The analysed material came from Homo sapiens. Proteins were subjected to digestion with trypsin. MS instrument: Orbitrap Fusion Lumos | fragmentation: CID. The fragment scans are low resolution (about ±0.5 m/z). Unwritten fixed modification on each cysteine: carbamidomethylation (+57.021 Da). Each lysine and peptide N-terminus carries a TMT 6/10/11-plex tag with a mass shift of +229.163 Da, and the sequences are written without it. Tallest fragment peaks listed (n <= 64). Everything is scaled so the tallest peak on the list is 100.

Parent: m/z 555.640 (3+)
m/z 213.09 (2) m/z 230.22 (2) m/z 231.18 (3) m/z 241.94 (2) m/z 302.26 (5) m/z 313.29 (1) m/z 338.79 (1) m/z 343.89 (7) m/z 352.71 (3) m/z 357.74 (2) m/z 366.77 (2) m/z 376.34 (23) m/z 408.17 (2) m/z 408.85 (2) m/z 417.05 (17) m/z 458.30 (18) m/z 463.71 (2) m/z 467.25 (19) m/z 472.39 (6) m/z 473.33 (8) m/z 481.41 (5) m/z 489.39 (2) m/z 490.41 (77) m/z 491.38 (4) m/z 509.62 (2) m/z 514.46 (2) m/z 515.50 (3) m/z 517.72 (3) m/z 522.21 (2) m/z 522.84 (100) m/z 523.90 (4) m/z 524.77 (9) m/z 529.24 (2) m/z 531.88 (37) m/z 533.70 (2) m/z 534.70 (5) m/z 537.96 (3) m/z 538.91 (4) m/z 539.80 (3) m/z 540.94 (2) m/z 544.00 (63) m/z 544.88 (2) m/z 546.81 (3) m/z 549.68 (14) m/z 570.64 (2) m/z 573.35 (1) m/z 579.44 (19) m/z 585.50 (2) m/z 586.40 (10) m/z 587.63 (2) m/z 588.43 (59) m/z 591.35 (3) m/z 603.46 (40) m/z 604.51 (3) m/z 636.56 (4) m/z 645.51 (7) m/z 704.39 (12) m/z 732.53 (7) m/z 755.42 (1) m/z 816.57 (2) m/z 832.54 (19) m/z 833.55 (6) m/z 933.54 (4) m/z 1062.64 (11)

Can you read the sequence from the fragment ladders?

The precursor, m/z 555.640 with charge state 3+, has neutral mass 1663.898 Da.

Series: y; read from: C-terminus; start: water plus a proton (19.018):
y1 376.34: +357.32 = K(+229.16)
y2 490.41: +114.07 = N
y3 603.46: +113.05 = L/I
y4 732.53: +129.07 = E
Whole peptide (MH+) minus the last y ion: 932.38 = a gap, not read here

From a start of one proton (1.007), the b ions read from the N-terminal end:
b 591.35: +590.34 = a gap, not read here
b 704.39: +113.04 = L/I
b 832.54: +128.15 = Q
b 933.54: +101.00 = T
b 1062.64: +129.10 = E
From the last b ion to the whole peptide (MH+ - H2O): 584.25 = a gap, not read here

Putting the steps together: <590.34>LQTELNK. This is not a full sequence. L stands for leucine or isoleucine, which have the same mass.

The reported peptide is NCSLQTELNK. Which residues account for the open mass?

(tmt)-NC(cam)S accounts for the 590.34 gap (calc. 590.269).
Whole peptide: calculated 1663.897 Da, measured 1663.898.

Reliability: 0.99
Peak annotations:
376.34	y(1) +K
490.41	y(2) +N
603.46	y(3) +L
302.26	y(3) 2+
732.53	y(4) +E
481.41	y(6) 2+ +QT
537.96	y(7) 2+ +L
591.35	b(3) +NCS
704.39	b(4) +L
832.54	b(5) +Q
417.05	b(5) 2+
933.54	b(6) +T
467.25	b(6) 2+
1062.64	b(7) +E
531.88	b(7) 2+
588.43	b(8) 2+ +L
645.51	b(9) 2+ +N
473.33	y(2)-NH3
585.50	y(3)-H2O
586.40	y(3)-NH3
458.30	b(6)-H2O 2+
522.84	b(7)-H2O 2+
579.44	b(8)-H2O 2+
636.56	b(9)-H2O 2+
549.68	parent-H2O 3+
491.38	y(2) iso1
604.51	y(3) iso1